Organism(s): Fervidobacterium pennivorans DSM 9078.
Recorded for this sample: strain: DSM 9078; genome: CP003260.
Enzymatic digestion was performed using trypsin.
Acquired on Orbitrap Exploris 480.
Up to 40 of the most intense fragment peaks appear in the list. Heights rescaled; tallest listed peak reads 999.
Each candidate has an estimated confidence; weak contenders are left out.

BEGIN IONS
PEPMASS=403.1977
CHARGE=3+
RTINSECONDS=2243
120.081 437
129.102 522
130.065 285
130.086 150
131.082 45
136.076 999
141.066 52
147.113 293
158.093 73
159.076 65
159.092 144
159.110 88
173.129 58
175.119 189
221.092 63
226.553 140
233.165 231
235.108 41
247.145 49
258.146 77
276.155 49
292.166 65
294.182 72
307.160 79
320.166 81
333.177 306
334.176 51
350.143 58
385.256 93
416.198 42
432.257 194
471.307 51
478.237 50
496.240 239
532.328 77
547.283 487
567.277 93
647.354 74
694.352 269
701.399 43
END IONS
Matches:
1. YKYWAYGEK (near certain)
Modified residues: none
Bond coverage: 6 of 8
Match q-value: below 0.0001
Source protein: ABC-type dipeptide transport system, periplasmic component (Ferpe_1462, H9UDD8)
Residues: 218-226
Taxon: Fervidobacterium pennivorans
Peptide ends: one end was not made by the enzyme
Order not shown by the fragments: Y1-K2, Y3-W4
Ions assigned: 136.08 = immonium Y, 129.10 = y1-H2O+, 333.18 = y3+, 147.11 = y1+, 496.24 = y4+, 130.09 = y1-NH3+, 159.09 = immonium W, 567.28 = y5+, 258.15 = y2-H2O+, 292.17 = b2+, 276.16 = y2+